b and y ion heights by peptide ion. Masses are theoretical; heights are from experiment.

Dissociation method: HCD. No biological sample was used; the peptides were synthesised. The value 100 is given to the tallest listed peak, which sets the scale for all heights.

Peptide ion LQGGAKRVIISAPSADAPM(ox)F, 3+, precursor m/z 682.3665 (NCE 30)
166.086 11.0 [y1]
242.150 16.0 [b2]
299.171 3.0 [b3]
313.122 20.0 [y2]
410.174 100.0 [y3]
462.293 2.0 [b9 2+]
481.212 5.0 [y4]
518.835 3.0 [b10 2+]
562.351 1.0 [b11 2+]
597.870 16.0 [b12 2+]
646.396 3.0 [b13 2+]
689.912 9.0 [b14 2+]
711.426 3.0 [b7]
725.430 7.0 [b15 2+]
782.944 67.0 [b16 2+]
818.462 60.0 [b17 2+]
866.989 1.0 [b18 2+]
923.578 3.0 [b9]
940.507 3.0 [b19 2+]
1036.663 5.0 [b10]
1123.695 2.0 [b11]
1194.732 11.0 [b12]

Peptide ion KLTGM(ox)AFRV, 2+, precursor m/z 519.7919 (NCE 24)
242.186 40.0 [b2]
274.187 5.0 [y2]
343.234 11.7 [b3]
399.202 5.0 [y7 2+]
421.256 5.0 [y3]
455.744 15.0 [y8 2+]
461.252 23.3 [b8 2+]
492.293 8.3 [y4]
618.328 3.3 [b6]
639.328 3.3 [y5]
696.350 21.7 [y6]
765.396 1.7 [b7]
797.397 100.0 [y7]
910.482 56.7 [y8]

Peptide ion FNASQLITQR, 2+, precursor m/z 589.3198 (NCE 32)
175.119 15.0 [y1]
262.119 96.0 [b2]
303.178 10.0 [y2]
333.156 26.0 [b3]
379.730 1.0 [y6 2+]
404.225 62.0 [y3]
420.188 5.0 [b4]
423.246 1.0 [y7 2+]
517.309 59.0 [y4]
548.246 2.0 [b5]
630.393 66.0 [y5]
661.330 4.0 [b6]
758.452 53.0 [y6]
845.484 91.0 [y7]
916.521 100.0 [y8]
1030.564 16.0 [y9]

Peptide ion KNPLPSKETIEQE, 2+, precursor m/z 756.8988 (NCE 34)
148.060 37.9 [y1]
243.145 96.5 [b2]
276.119 41.4 [y2]
340.198 17.2 [b3]
405.162 13.8 [y3]
453.282 65.5 [b4]
498.280 3.4 [b9 2+]
530.761 6.9 [y9 2+]
619.343 3.4 [b11 2+]
637.367 3.4 [b6]
683.372 6.9 [b12 2+]
765.462 3.4 [b7]
894.504 6.9 [b8]
963.463 6.9 [y8]
995.552 24.1 [b9]
1060.516 100.0 [y9]
1108.636 10.3 [b10]
1173.600 6.9 [y10]
1237.679 13.8 [b11]
1270.652 34.5 [y11]
1384.695 3.4 [y12]

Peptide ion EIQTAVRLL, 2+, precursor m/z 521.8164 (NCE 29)
132.102 9.0 [y1]
243.134 14.0 [b2]
245.186 5.0 [y2]
286.200 2.0 [y5 2+]
371.193 9.0 [b3]
399.727 1.0 [b7 2+]
400.753 9.0 [y7 2+]
401.287 35.0 [y3]
457.295 2.0 [y8 2+]
472.240 2.0 [b4]
500.355 46.0 [y4]
571.393 51.0 [y5]
672.440 100.0 [y6]
798.447 2.0 [b7]
800.499 62.0 [y7]

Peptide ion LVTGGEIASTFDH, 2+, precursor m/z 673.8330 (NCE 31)
156.077 22.0 [y1]
213.160 73.0 [b2]
271.104 17.0 [y2]
314.207 13.0 [b3]
418.172 15.0 [y3]
519.220 18.0 [y4]
557.293 11.0 [b6]
567.757 10.0 [y11 2+]
606.252 46.0 [y5]
677.289 82.0 [y6]
790.373 46.0 [y7]
919.416 14.0 [y8]
976.437 27.0 [y9]
1033.458 43.0 [y10]
1134.506 100.0 [y11]

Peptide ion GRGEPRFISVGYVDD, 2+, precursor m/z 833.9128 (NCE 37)
134.045 7.0 [y1]
214.130 17.0 [b2]
249.072 24.0 [y2]
271.151 5.0 [b3]
348.140 7.0 [y3]
400.194 83.0 [b4]
400.712 9.0 [b7 2+]
457.254 5.0 [b8 2+]
500.770 11.0 [b9 2+]
550.304 6.0 [b10 2+]
578.815 23.0 [b11 2+]
660.346 24.0 [b12 2+]
709.881 11.0 [b13 2+]
767.394 100.0 [b14 2+]
805.402 4.0 [y14 2+]
1267.632 40.0 [y11]
1453.696 9.0 [y13]

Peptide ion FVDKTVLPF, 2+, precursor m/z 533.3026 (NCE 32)
166.086 1.0 [y1]
247.144 5.0 [b2]
263.139 100.0 [y2]
362.171 2.0 [b3]
376.223 3.0 [y3]
490.266 3.0 [b4]
591.314 5.0 [b5]
690.382 8.0 [b6]
803.466 16.0 [b7]
819.461 5.0 [y7]

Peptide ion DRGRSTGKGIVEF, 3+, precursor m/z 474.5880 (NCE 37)
166.086 100.0 [y1]
243.133 4.0 [b4 2+]
272.135 4.0 [b2]
295.129 3.0 [y2]
365.683 5.0 [b7 2+]
429.731 16.0 [b8 2+]
458.241 69.0 [b9 2+]
485.258 12.0 [b4]
514.783 67.0 [b10 2+]
564.318 33.0 [b11 2+]
628.839 25.0 [b12 2+]
730.359 9.0 [b7]
915.476 4.0 [b9]

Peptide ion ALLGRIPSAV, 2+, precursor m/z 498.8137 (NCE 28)
118.086 19.0 [y1]
185.128 63.0 [b2]
189.123 15.0 [y2]
276.155 1.0 [y3]
298.213 6.0 [b3]
361.240 2.0 [b7 2+]
373.208 21.0 [y4]
404.756 3.0 [b8 2+]
406.753 19.0 [y8 2+]
440.274 4.0 [b9 2+]
463.295 4.0 [y9 2+]
486.292 2.0 [y5]
511.335 8.0 [b5]
624.419 17.0 [b6]
642.393 3.0 [y6]
699.415 57.0 [y7]
808.504 13.0 [b8]
812.499 100.0 [y8]
879.541 17.0 [b9]
925.583 1.0 [y9]

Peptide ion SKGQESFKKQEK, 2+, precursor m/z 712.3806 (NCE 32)
147.113 24.0 [y1]
216.134 75.0 [b2]
276.155 22.0 [y2]
401.214 21.0 [b4]
404.214 43.0 [y3]
532.309 51.0 [y4]
604.817 100.0 [y10 2+]
660.404 25.0 [y5]
892.452 34.0 [b8]
894.504 57.0 [y7]
1020.547 34.0 [b9]
1023.547 58.0 [y8]
1148.606 40.0 [b10]
1208.627 83.0 [y10]